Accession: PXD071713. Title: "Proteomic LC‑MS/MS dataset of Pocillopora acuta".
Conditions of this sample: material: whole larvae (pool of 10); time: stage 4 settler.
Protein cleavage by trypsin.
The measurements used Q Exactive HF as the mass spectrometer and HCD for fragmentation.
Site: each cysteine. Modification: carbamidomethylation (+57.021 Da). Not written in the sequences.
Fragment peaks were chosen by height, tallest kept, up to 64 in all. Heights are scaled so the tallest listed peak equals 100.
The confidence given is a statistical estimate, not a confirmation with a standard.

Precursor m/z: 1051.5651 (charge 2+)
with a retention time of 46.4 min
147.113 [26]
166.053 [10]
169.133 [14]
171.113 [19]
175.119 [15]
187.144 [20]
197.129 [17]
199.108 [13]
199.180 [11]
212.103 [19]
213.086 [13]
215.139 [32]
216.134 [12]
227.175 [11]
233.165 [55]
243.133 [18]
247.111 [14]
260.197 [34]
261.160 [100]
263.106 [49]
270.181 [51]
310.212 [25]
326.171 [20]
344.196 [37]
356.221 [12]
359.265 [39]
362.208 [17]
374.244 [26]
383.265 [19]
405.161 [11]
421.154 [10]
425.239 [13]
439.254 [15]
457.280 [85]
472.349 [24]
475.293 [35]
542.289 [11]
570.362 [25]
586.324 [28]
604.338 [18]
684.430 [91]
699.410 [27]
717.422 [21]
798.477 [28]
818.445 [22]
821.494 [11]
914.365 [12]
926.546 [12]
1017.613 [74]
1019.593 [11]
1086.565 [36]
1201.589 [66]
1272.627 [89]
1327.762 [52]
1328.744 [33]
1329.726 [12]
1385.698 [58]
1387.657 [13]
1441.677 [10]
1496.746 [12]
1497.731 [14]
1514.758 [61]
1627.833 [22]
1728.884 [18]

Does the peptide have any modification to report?
Modifications to report: none.

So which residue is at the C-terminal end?
Lysine, K.

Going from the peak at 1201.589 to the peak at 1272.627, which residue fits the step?
Peak-to-peak difference 71.038; matches alanine (A), residue mass 71.037.

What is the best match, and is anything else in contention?
IFLTIELADCQNPDIVLK
ID confidence: 99%

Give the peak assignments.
{"y1": 147.113, "internal LT-CO": 187.144, "internal LT-H2O": 197.129, "internal NP": 212.103, "internal PD": 213.086, "internal LT": 215.139, "a2": 233.165, "internal IE": 243.133, "y2": 260.197, "b2": 261.160, "internal PDI": 326.171, "internal FLT-H2O": 344.196, "internal IEL": 356.221, "y3": 359.265, "internal FLT": 362.208, "b3": 374.244, "internal PDIV": 425.239, "b4-H2O": 457.280, "y4": 472.349, "b4": 475.293, "b5-H2O": 570.362, "y6": 684.430, "b6-H2O": 699.410, "b6": 717.422, "y7": 798.477, "y9": 1086.565, "y10": 1201.589, "y11": 1272.627, "y12": 1385.698, "y13-H2O": 1496.746, "b13-H2O": 1497.731, "y13": 1514.758, "y14": 1627.833, "y15": 1728.884}

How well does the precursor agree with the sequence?
theoretical_mz=1051.5637; error=+1.3 ppm.